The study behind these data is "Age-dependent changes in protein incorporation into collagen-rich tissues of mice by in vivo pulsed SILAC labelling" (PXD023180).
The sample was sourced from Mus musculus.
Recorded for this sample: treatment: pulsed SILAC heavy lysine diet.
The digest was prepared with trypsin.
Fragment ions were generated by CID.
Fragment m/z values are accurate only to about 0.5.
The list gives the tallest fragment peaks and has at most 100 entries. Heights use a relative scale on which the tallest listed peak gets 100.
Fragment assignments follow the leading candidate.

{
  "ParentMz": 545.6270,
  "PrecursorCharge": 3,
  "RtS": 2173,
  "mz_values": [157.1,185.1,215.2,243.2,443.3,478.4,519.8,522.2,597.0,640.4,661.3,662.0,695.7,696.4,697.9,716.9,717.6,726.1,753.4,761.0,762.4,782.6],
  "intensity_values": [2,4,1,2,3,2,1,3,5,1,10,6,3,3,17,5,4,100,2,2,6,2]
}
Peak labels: 597.0 [y10 2+]; 661.3 [y11 2+]; 726.1 [y12 2+]; 522.2 [y13 3+]; 185.1 [b2]; 443.3 [b4]; 716.9 [y12-H2O 2+]
Ranking:
1) ALEESNYELEGK[Label:13C(6)]IK[Label:13C(6)]	0.85
Modified residues: a heavy SILAC label on K12 and a heavy SILAC label on K14
Intensity explained: 71%
Backbone bonds with an ion: 4 of 13
Measured neutral mass: 1633.859 Da
Order not shown by the fragments: S5-K14